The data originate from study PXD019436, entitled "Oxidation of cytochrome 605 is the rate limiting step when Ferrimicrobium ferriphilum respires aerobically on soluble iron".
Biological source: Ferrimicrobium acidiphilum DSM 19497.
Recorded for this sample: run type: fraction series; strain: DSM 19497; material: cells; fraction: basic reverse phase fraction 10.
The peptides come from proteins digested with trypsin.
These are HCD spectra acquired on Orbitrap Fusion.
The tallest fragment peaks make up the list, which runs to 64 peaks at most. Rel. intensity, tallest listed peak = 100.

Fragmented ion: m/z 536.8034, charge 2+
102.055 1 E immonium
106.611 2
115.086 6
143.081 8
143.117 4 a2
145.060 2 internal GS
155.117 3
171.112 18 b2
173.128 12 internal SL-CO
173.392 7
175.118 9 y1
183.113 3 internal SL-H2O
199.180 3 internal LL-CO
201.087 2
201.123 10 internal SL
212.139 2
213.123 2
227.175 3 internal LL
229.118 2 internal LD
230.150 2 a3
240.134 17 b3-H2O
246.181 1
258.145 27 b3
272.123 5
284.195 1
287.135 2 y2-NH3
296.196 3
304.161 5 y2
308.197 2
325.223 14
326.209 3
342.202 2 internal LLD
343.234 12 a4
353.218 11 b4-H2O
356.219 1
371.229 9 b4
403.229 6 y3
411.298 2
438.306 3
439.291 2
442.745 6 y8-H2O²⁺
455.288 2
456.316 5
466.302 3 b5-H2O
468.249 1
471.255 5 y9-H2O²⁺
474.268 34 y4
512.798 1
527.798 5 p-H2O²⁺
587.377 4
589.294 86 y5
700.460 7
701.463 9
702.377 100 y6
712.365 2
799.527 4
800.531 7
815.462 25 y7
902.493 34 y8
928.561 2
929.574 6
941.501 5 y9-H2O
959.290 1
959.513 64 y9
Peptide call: LGSLLDAVER [firm]
Elemental formula: C46H81N13O16
Error: -0.2 ppm
Bonds covered: 9 of 9
Neutral mass: 1071.592 Da
Order taken from the database: none